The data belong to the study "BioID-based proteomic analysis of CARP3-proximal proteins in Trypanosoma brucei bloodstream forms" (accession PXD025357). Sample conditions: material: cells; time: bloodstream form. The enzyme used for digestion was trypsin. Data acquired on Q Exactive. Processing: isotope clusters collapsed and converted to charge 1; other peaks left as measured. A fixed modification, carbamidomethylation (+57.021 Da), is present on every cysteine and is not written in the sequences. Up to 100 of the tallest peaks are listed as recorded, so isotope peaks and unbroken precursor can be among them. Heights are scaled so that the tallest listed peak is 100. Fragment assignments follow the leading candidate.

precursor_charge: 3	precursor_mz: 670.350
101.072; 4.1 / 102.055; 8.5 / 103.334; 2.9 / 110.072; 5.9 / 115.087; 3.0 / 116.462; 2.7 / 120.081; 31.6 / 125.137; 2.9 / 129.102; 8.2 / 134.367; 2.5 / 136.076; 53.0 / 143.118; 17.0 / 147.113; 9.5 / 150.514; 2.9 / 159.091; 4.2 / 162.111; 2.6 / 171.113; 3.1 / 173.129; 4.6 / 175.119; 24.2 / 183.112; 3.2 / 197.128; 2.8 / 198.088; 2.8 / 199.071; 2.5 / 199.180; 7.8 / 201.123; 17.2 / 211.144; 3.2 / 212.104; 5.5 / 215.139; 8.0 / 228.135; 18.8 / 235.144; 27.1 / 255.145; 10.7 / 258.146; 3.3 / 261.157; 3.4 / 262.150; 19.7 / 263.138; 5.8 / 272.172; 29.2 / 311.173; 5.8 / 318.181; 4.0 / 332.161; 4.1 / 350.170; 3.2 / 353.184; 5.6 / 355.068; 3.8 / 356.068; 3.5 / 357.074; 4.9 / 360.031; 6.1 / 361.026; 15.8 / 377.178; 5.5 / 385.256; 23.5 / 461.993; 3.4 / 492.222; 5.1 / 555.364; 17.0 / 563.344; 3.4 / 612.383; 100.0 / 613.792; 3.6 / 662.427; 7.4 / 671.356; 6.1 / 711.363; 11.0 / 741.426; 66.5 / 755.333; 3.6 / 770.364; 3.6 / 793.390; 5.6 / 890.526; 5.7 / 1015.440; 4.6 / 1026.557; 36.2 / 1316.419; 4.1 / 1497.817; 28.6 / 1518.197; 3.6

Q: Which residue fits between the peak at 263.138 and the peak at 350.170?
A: The gap equals 87.032 and corresponds to serine (S), which has a residue mass of 87.032.

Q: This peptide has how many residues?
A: A total of 19 residues.

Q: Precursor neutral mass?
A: Taking the proton mass 1.00728 off the m/z and then multiplying by 3 gives 2008.028 Da.

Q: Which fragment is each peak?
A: {"175.119": "y_1", "272.172": "y_2", "385.256": "y_3", "555.364": "y_5", "612.383": "y_6", "741.426": "y_7", "1026.557": "y_10", "263.138": "b_2", "350.170": "b_3", "255.145": "y_2-NH3", "332.161": "b_3-H2O", "235.144": "a_2", "143.118": "internal GL-CO", "171.113": "internal GL", "173.129": "internal SL-CO", "183.112": "internal SL-H2O", "201.123": "internal SL", "211.144": "internal LP", "228.135": "internal GGI", "102.055": "imm E", "136.076": "imm Y"}

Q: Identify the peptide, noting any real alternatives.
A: VYSLYGNSVDGLEGGILPR
P(correct): 99%
Other candidates: none close

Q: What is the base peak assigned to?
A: The peak at m/z 612.383 belongs to y_6, i.e. the last 6 residues (GGILPR), charge 1+.

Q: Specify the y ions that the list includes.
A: y1, y2, y3, y5, y6, y7 and y10.